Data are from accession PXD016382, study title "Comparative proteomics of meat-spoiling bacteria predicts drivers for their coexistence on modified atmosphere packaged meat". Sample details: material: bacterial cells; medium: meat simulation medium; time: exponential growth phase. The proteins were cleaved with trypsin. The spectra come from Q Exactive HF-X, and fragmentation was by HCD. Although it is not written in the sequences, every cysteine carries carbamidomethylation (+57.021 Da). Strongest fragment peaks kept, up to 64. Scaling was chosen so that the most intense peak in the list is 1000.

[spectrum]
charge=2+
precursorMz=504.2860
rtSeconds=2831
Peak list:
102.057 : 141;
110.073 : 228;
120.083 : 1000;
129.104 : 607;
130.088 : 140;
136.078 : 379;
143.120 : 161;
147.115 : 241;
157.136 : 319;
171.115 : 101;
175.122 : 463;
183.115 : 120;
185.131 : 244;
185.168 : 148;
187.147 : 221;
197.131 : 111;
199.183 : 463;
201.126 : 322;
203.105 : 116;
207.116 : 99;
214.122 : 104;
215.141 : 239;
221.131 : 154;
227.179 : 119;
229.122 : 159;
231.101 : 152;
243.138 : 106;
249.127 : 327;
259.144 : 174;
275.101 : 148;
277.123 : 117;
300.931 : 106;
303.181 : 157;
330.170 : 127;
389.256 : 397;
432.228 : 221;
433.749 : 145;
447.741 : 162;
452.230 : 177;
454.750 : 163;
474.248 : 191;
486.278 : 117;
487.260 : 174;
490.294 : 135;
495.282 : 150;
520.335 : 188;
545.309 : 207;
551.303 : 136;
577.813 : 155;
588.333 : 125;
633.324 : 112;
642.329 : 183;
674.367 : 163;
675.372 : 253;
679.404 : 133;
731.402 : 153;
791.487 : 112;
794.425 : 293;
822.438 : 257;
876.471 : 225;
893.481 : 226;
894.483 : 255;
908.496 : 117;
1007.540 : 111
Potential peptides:
* TDGTVFVIR (prob. 90%)
Modifications: none
Chemical formula: C45H74N12O14
Calculated monoisotopic mass: 1006.5447 Da
Error: +12.6 ppm
Bonds covered: 2 of 8
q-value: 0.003
From protein: Tyrosine-protein kinase CpsD (RAK27_08225, A0AAW9K4L9)
Protein positions: 185-193
Organism: Carnobacterium maltaromaticum
Measured neutral mass: 1006.557 Da
Order taken from the database: T1-D2, G3-I8
Ion assignments:
175.122 y1
791.487 y7
495.282 p-H2O(2+)
120.083 F immonium